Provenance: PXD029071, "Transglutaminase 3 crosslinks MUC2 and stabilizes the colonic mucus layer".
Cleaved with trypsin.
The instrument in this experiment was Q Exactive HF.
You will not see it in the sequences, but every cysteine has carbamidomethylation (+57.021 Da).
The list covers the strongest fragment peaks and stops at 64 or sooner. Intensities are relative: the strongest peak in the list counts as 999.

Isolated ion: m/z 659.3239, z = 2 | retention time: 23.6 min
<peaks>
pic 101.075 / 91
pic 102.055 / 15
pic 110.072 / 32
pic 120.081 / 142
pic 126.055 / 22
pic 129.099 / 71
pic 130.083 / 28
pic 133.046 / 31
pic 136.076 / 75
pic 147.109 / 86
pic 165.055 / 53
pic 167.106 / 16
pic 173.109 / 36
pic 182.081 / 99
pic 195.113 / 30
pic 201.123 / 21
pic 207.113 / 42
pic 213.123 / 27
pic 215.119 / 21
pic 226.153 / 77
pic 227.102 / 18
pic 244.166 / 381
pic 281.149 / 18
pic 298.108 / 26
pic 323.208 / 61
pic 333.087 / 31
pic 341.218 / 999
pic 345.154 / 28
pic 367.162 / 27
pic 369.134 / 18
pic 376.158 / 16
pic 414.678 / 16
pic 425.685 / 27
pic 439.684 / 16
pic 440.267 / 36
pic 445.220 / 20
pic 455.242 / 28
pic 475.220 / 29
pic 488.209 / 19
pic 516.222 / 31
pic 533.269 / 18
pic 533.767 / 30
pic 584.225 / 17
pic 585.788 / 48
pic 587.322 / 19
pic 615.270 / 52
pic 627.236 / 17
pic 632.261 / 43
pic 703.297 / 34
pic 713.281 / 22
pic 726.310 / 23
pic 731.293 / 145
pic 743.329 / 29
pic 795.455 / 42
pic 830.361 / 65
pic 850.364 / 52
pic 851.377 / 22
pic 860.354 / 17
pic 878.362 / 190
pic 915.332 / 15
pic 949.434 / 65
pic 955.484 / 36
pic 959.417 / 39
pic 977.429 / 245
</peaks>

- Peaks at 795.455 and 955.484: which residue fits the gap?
  Gap of 160.029 observed, consistent with residue mass 160.031 for cysteine (C) with carbamidomethylation.

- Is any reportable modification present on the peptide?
  No.

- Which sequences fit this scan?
  FSQCHAFVPPK (0.99)

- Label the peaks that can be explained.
  y_2 +PK (244.166) | y_3 +P (341.218) | y_7 (795.455) | y_8 +C (955.484) | y_10++ +SQ (585.788) | b_6 (731.293) | b_7 +F (878.362) | b_7++ (439.684) | b_8 +V (977.429) | y_2-H2O (226.153) | y_3-H2O (323.208) | b_3-H2O (345.154) | b_6-H2O (713.281) | b_7-H2O (860.354) | b_8-H2O (959.417) | a_2 (207.113) | a_6 (703.297) | a_7 (850.364) | a_8 (949.434) | internal-PP (195.113) | internal-CHA (369.134) | internal-HAFV (455.242) | imm H (110.072) | imm F (120.081)

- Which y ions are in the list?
  y2, y3, y7, y8 and y10.